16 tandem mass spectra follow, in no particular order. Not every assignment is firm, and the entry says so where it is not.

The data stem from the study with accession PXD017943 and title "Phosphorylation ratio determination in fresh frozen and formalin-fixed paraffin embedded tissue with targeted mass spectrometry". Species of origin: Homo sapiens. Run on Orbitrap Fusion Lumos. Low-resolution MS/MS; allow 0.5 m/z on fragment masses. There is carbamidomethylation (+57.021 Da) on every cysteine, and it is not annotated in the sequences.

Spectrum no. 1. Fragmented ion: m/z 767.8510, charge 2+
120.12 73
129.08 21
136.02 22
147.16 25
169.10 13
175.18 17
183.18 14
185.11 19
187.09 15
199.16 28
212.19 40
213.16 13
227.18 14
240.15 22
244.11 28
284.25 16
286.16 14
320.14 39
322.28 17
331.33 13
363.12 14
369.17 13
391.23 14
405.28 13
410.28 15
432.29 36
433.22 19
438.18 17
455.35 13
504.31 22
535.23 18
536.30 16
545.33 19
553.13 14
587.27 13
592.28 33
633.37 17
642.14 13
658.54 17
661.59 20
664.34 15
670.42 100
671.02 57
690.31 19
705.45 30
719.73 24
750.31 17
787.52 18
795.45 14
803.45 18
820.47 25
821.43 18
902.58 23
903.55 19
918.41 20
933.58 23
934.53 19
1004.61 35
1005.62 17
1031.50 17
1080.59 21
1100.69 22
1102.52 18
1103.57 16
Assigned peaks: imm F 120.12, b3 320.14, y10-98 1004.61, y6-98 592.28, y7-98 705.45, y8-98 820.47, y9-98 933.58, b9 902.58, b5 504.31, y8 918.41, y6 690.31, y7 803.45, y10 1102.52, y5-98 535.23, y2 322.28, y9 1031.50, y5 633.37, y1 175.18, y10-98 isotope 1005.62, y10 isotope 1103.57, y3-98 391.23, a4 405.28
Proposed sequence: GDFIALDLGGSS[Phospho]FR
Chance of being right: 0.80
Other possibilities: GDFIALDLGGS[Phospho]SFR, 0.15
Localization is not certain.
Protein: Hexokinase-1 (HK1, P19367); Taxon: Homo sapiens

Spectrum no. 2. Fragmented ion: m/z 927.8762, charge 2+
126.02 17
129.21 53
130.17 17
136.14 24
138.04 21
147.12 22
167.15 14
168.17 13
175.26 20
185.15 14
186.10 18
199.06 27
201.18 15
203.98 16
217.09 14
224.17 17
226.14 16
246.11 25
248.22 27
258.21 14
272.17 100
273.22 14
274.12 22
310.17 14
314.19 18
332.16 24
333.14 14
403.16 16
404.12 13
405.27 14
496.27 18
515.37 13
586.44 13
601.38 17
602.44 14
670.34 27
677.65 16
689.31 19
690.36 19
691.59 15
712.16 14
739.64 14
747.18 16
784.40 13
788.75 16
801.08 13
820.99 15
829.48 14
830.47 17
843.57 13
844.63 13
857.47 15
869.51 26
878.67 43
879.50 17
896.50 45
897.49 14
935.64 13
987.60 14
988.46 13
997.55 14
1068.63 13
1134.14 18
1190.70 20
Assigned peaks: no ion series assigned
Proposed sequence: no confident match

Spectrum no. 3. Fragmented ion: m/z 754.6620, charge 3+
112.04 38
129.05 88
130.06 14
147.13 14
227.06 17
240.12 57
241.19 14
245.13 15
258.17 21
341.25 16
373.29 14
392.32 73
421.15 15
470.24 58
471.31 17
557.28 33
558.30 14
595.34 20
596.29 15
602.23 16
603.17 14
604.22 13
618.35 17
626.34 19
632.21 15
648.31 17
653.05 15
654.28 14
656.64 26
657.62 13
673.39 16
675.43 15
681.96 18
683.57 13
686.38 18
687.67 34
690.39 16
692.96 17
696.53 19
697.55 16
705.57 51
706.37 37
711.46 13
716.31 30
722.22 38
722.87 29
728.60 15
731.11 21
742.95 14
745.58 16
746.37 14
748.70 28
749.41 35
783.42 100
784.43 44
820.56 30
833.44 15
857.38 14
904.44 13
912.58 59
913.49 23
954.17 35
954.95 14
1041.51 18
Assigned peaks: y7 783.42, y7^2+ 392.32, y16^2+ or y8 912.58, y4 470.24, b2-18 240.12, y7 isotope 784.43, precursor-98^3+ 722.22, y17-98^2+ 954.17, y5 557.28, y14^2+ 820.56, precursor-18^3+ 748.70, b2 258.17, y6 686.38, y9 1041.51, y4 isotope 471.31, b3-98 341.25, b10-18^2+ 602.23, b3-18 421.15, y3 373.29, y1 147.13, y5 isotope 558.30
Proposed sequence: EKT[Phospho]PSPKEEDEEPESPPEK
Chance of being right: 0.70
Other possibilities: EKTPS[Phospho]PKEEDEEPESPPEK, 0.30
Localization is not certain.
Protein: Nuclear ubiquitous casein and cyclin-dependent kinase substrate 1 (NUCKS1, Q9H1E3); Taxon: Homo sapiens

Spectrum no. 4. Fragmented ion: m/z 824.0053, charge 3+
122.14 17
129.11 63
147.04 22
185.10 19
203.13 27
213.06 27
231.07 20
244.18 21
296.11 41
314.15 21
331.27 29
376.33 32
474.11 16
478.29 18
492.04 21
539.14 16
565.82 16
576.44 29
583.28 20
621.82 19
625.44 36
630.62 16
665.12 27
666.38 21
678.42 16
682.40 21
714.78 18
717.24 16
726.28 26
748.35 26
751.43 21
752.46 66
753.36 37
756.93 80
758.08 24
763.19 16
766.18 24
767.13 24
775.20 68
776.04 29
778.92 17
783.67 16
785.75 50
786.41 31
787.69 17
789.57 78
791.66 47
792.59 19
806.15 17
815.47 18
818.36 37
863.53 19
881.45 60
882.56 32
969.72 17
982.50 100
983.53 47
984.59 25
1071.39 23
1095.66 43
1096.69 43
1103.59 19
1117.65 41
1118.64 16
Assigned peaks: y8 982.50, y6 752.46, y1-18 129.11, y7 881.45, precursor-98^3+ 791.66, y9 1095.66, y6 isotope 753.36, y3 376.33, b13-18^2+ 786.41, a2 203.13, y1 147.04, b3-18 314.15, y8^2+ 492.04, b2 231.07
Proposed sequence: ETTCSKES[Phospho]NEELTESCETKK
Chance of being right: 0.50
Other possibilities: ETTCS[Phospho]KESNEELTESCETKK, 0.30; ETT[Phospho]CSKESNEELTESCETKK, 0.15
Localization is not certain.
Protein: Kininogen-1 (KNG1, P01042); Taxon: Homo sapiens

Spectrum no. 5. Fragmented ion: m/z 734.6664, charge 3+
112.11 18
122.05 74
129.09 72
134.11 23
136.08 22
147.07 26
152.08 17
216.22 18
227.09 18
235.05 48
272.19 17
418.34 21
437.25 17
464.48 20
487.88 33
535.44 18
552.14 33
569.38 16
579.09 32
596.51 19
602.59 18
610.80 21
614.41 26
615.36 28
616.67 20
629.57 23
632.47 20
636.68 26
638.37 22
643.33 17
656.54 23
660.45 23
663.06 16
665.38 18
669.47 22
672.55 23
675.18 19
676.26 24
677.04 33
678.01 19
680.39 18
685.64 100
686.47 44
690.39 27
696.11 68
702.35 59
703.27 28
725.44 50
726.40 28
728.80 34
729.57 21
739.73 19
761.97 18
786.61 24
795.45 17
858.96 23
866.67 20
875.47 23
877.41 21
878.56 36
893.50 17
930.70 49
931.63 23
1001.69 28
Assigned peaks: y1-18 129.09, precursor-98^3+ 702.35, y11 930.70, b2 235.05, y20-98^2+ 878.56, precursor-18^3+ 728.80, b12-98^2+ 552.14, b11-98^2+ 487.88, y6 615.36, y12 1001.69, b13^2+ 636.68, y1 147.07, y14^2+ 614.41, y9 786.61, y11 isotope 931.63, y7 672.55, b21-98^2+ 858.96, b10-98 877.41, b14^2+ 665.38, b6 535.44, y10^2+ 437.25
Proposed sequence: HPGGGESDAS[Phospho]PEAGSGGGGVALKK
Chance of being right: 0.65
Other possibilities: HPGGGES[Phospho]DASPEAGSGGGGVALKK, 0.30
Localization is not certain.
Protein: Large neutral amino acids transporter small subunit 2 (SLC7A8, Q9UHI5); Taxon: Homo sapiens

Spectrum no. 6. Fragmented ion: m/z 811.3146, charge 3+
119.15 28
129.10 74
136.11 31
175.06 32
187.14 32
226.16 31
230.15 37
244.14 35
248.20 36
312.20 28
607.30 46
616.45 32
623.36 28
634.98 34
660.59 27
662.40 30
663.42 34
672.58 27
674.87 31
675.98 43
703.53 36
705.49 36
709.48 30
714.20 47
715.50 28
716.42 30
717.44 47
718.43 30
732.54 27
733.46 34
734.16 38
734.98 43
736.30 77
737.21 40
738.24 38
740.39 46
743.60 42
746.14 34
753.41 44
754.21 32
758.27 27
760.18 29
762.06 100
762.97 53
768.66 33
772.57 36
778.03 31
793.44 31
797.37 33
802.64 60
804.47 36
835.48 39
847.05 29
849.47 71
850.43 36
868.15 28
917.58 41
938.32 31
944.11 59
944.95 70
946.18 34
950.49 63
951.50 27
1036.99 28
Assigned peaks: y6 736.30, y7 849.47, y8 950.49, y12^2+ 717.44, y5 607.30, y6 isotope 737.21, y7 isotope 850.43, y2 248.20, b5^2+ 244.14, a2 175.06, y8 isotope 951.50
Proposed sequence: SDGVKESS[Phospho]ES[Phospho]TNTTIEDEDTK
Chance of being right: 0.20
Other possibilities: SDGVKESS[Phospho]EST[Phospho]NTTIEDEDTK, 0.15; SDGVKES[Phospho]SES[Phospho]TNTTIEDEDTK, 0.10; SDGVKESS[Phospho]ESTNT[Phospho]TIEDEDTK, 0.10; other, 0.45
Localization is not certain.

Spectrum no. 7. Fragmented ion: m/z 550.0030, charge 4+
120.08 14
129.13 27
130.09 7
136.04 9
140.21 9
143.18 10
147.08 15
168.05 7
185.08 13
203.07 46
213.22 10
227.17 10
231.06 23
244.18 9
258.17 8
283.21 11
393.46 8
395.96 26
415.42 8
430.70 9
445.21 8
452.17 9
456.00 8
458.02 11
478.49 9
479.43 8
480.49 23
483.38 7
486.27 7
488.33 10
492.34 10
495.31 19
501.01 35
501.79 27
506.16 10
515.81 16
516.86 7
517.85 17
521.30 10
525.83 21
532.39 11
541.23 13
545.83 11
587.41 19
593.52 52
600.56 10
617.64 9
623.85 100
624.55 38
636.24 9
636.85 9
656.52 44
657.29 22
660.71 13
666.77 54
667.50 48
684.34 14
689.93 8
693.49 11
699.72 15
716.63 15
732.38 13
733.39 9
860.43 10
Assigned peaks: y16-98^3+ 623.85, y10^2+ 593.52, a2 203.07, y16^3+ 656.52, y1-18 129.13, b2 231.06, y8^2+ 480.49, precursor-98^4+ 525.83, y1 147.08, b12-98^2+ or b17^3+ 684.34, y6 732.38, precursor-18^4+ 545.83, y4 488.33, y7 860.43, y7^2+ 430.70, y2-18 258.17, b7-98^2+ 393.46
Proposed sequence: TEAREES[Phospho]EPEVKEDVIEK
Chance of being right: 0.98
Other possibilities: none close
Modifications: phosphorylation on S7; Elemental formula: C88H146N23O40P; Protein: Microtubule-associated protein 1A (MAP1A, P78559); Taxon: Homo sapiens

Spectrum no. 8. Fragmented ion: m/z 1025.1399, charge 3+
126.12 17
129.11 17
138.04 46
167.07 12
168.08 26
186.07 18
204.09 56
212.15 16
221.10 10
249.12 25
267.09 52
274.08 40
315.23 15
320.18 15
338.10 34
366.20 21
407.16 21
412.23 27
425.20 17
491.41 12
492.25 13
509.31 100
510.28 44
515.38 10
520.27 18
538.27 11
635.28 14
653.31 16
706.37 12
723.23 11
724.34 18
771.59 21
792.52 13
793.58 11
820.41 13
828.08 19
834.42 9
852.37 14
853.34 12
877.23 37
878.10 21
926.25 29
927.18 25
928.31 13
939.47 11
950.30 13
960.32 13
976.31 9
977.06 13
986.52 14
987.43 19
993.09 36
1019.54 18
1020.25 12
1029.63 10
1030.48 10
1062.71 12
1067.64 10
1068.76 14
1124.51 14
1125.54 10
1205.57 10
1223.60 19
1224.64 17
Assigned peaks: y5 509.31, b2 267.09, y5 isotope 510.28, y16^2+ or y17-98^2+ 877.23, b3 338.10, y4 412.23, b2-18 249.12, b4-18 407.16, b13 1223.60, b5-18 520.27, b7 724.34, b4 425.20, y1-18 129.11, b13 isotope 1224.64, b6 653.31, b3-18 320.18, y3 315.23, b8 852.37, b6-18 635.28, b12 1124.51, y5-17 492.25, y15^2+ 820.41, y22-98^2+ or b22-18^2+ 1062.71, b5 538.27, b9 or b20^2+ 939.47, y9^2+ 515.38, b12 isotope 1125.54, y9 1029.63, b13-18 1205.57, y8-98 or b8-18 834.42
Proposed sequence: EHASIDAQSGAGVPNPSTSAS[Phospho]PKKS[Phospho]PPPAK
Chance of being right: 0.60
Other possibilities: EHASIDAQSGAGVPNPSTS[Phospho]ASPKKS[Phospho]PPPAK, 0.15; EHASIDAQSGAGVPNPS[Phospho]TSASPKKS[Phospho]PPPAK, 0.15; EHASIDAQSGAGVPNPST[Phospho]SASPKKS[Phospho]PPPAK, 0.10
Localization is not certain.
Protein: NAD-dependent protein deacetylase sirtuin-2 (SIRT2, Q8IXJ6); Taxon: Homo sapiens

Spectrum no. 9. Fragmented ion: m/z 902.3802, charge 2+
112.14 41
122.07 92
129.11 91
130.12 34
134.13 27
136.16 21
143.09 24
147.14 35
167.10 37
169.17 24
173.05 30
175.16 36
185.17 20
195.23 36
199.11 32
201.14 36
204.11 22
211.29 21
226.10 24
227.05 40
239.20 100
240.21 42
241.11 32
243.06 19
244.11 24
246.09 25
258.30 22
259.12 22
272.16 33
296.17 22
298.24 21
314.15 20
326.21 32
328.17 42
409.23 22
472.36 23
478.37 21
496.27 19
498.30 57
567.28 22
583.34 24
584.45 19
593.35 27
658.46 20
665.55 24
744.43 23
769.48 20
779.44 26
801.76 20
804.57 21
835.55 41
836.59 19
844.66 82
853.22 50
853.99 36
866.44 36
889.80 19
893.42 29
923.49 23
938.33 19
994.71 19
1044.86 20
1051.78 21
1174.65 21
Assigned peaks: b2 239.20, precursor-98^2+ 853.22, y8 866.44, y1 175.16, b3 326.21, precursor-18^2+ 893.42, y5 593.35, y7 779.44, b6-18 583.34, y2-18 244.11, y9 923.49, y3 or b4-18 409.23, a2 211.29, a3 298.24, b9 938.33, b5-18 496.27
Proposed sequence: THSTSSS[Phospho]LGSGESPFSR
Chance of being right: 0.30
Other possibilities: THST[Phospho]SSSLGSGESPFSR, 0.20; THSTSS[Phospho]SLGSGESPFSR, 0.20; THSTS[Phospho]SSLGSGESPFSR, 0.20
Localization is not certain.
Protein: Protein NDRG3 (NDRG3, Q9UGV2); Taxon: Homo sapiens

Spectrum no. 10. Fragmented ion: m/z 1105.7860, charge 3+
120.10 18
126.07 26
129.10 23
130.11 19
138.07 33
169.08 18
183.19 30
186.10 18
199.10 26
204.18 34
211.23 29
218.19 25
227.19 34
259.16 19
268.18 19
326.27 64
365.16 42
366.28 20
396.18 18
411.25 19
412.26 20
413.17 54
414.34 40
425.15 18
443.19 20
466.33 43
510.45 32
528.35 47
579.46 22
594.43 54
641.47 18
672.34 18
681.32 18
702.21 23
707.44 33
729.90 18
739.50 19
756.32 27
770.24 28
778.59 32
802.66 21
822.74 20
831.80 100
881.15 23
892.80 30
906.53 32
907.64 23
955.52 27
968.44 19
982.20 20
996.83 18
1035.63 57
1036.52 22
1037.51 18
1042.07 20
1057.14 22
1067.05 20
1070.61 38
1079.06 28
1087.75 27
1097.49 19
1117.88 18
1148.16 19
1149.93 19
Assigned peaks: y15^2+ 831.80, y9 1035.63, y5 594.43, y4 466.33, y3 365.16, y6 707.44, y7 778.59, y8 906.53, y3^2+ 183.19, b2-98 199.10, y2 218.19, y8 isotope 907.64, y16^2+ 881.15, y9 isotope 1036.52, b4-98 443.19, imm F 120.10
Proposed sequence: ES[Phospho]PFSS[Phospho]EEEEEDVPLDSDVEQALQTFAK
Chance of being right: 0.40
Other possibilities: ES[Phospho]PFS[Phospho]SEEEEEDVPLDSDVEQALQTFAK, 0.40; ES[Phospho]PFSSEEEEEDVPLDS[Phospho]DVEQALQTFAK, 0.05; ESPFS[Phospho]S[Phospho]EEEEEDVPLDSDVEQALQTFAK, 0.05
Localization is not certain.
Protein: [F-actin]-monooxygenase MICAL1 (MICAL1, Q8TDZ2); Taxon: Homo sapiens

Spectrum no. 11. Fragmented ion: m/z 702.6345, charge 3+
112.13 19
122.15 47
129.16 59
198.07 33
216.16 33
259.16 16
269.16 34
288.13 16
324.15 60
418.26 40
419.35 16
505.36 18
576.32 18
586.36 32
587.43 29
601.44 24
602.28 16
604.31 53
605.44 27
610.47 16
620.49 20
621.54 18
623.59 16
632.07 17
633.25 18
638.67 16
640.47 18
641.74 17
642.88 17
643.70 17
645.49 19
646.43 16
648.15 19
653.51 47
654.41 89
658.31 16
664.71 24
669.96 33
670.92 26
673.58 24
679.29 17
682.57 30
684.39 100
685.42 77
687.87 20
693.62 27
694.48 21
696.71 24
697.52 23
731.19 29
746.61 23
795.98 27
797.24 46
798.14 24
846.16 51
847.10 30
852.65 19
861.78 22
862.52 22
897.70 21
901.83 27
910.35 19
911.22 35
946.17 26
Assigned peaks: no ion series assigned
Proposed sequence: unknown

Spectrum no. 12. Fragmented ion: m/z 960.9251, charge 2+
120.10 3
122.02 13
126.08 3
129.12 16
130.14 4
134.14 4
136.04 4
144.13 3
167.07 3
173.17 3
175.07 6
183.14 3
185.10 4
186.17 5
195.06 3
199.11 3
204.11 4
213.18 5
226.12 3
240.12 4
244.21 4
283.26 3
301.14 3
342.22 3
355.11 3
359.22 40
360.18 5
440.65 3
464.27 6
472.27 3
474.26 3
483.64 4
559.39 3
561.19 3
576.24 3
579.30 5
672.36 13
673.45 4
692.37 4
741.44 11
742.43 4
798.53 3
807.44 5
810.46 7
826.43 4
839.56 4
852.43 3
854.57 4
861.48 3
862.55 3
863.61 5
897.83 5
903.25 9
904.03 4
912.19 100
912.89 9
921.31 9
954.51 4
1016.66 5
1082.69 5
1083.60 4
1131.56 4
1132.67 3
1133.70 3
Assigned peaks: precursor-98^2+ 912.19, y3 359.22, y6 672.36, y7-98 741.44, y15^2+ 903.25, y1 175.07, b4 464.27, b9 1082.69, b7 807.44, y9-98 1016.66, b5 579.30, y3 isotope 360.18, y10-98 1131.56, imm Y 136.04, y6 isotope 673.45, b9 isotope 1083.60, b6 692.37, y7-98 isotope 742.43, y2-18 244.21, b8 954.51, b5-18 561.19, y3-17 342.22, b3-18 283.26, y4 474.26, y10-98 isotope 1132.67, b3 301.14, imm F 120.10, b2 173.17
Proposed sequence: DGKYDLDFKS[Phospho]PTDPSR
Chance of being right: 0.99
Other possibilities: none close
Modifications: phosphorylation on S10; Elemental formula: C80H122N21O32P; Protein: Gamma-enolase (ENO2, P09104); Taxon: Homo sapiens

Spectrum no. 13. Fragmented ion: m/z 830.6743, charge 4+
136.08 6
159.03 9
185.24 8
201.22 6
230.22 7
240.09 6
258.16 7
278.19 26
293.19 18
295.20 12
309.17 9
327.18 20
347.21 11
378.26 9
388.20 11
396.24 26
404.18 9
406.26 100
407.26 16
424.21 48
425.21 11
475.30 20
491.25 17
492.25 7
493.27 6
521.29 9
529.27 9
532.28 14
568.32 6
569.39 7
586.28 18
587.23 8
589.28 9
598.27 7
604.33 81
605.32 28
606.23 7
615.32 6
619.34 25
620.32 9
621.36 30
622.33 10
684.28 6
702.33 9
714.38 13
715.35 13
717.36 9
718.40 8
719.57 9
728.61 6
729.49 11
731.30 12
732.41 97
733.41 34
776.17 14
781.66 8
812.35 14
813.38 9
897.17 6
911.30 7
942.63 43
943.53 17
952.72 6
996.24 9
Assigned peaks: no ion series assigned
Proposed sequence: no confident match

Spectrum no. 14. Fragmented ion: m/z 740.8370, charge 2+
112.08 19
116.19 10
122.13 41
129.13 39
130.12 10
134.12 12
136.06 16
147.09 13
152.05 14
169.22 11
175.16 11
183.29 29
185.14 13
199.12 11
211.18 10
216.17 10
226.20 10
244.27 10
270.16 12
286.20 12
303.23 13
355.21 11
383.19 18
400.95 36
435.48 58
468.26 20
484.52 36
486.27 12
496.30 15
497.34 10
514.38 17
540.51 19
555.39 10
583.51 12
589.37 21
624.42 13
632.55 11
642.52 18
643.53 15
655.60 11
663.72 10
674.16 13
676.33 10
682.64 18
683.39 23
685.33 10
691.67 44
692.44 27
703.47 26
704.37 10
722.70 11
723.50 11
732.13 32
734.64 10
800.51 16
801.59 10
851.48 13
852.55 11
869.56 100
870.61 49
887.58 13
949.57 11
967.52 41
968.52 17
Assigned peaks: y8-98 869.56, y8-98^2+ 435.48, y8-98 isotope 870.61, precursor-98^2+ 691.67, y8 967.52, y1-18 129.13, y8^2+ 484.52, precursor-18^2+ 732.13, y6 703.47, y5-17 or y10^2+ 589.37, b4-18 383.19, y8 isotope 968.52, b5 514.38, b5-18 496.30, y1 147.09, y2 303.23, b3-18 286.20, a5 486.27, b2-18 199.12, y6 isotope 704.37
Proposed sequence: ESSPIPS[Phospho]PTSDRK
Chance of being right: 0.60
Other possibilities: ESSPIPSPTS[Phospho]DRK, 0.25; ESSPIPSPT[Phospho]SDRK, 0.10
Localization is not certain.
Protein: Spectrin beta chain, non-erythrocytic 1 (SPTBN1, Q01082); Taxon: Homo sapiens

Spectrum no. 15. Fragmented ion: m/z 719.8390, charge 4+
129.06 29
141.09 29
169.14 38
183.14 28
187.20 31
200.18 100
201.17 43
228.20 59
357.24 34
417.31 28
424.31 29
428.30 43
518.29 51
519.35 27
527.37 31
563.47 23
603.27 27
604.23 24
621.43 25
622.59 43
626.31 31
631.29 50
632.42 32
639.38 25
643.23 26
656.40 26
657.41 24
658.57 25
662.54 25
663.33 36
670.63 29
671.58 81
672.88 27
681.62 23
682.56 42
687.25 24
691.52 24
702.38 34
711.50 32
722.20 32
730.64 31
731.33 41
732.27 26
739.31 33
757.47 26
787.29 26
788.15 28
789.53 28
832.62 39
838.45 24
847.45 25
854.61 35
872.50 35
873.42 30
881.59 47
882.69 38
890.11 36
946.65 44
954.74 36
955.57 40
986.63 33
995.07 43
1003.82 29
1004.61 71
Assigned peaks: a2 200.18, b2 228.20, y4 518.29, y5 631.29, y15^2+ 881.59, b4 428.30, y15-98^2+ 832.62, b16^2+ 872.50, b3 357.24, b5 527.37, y18^2+ 1003.82, y7 789.53, y3 417.31, b7 757.47, y13^2+ 787.29, b6 656.40, b6-17 639.38
Proposed sequence: NLEAVETLGSTSTICS[Phospho]DKTGTLTQNR
Chance of being right: 0.85
Other possibilities: NLEAVETLGSTSTICSDKT[Phospho]GTLTQNR, 0.10
Localization is not certain.
Modifications: phosphorylation on S16; Elemental formula: C113H195N34O49PS

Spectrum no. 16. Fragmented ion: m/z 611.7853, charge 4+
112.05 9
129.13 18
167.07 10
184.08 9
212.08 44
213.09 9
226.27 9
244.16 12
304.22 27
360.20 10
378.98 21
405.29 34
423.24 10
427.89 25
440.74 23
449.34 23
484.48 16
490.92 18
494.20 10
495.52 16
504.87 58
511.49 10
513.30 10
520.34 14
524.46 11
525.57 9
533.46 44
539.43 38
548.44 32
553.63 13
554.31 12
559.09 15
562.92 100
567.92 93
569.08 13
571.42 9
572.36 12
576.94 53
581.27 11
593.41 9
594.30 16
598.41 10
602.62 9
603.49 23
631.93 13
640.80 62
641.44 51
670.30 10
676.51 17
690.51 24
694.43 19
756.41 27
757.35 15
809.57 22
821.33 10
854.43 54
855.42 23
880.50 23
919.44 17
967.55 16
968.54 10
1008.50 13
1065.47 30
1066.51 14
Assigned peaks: b13^2+ 640.80, b9^2+ 504.87, y8 854.43, b11^2+ 576.94, b3^2+ 212.08, y10^2+ 533.46, b7^2+ or b3-18 405.29, b10^2+ 548.44, y10 1065.47, y8-98 756.41, y8^2+ or b13^3+ 427.89, b14^2+ 690.51, y8 isotope 855.42, b8^2+ 440.74, b12-18^2+ 603.49, b8 880.50, b7 or y17-18^2+ 809.57, b6 694.43, a1 or y1-18 129.13, y10-98 967.55, y7 757.35, y10 isotope 1066.51, b9 1008.50, b13-18^2+ 631.93, y6-98 572.36, y2 244.16, b5 581.27, y6 670.30, b4 494.20, b3 423.24
Proposed sequence: REHASIDAQSGAGVPNPSTSAS[Phospho]PK
Chance of being right: 0.90
Other possibilities: REHASIDAQSGAGVPNPSTS[Phospho]ASPK, 0.05
Localization is not certain.
Modifications: phosphorylation on S22; Elemental formula: C97H159N32O40P; Protein: NAD-dependent protein deacetylase sirtuin-2 (SIRT2, Q8IXJ6); Taxon: Homo sapiens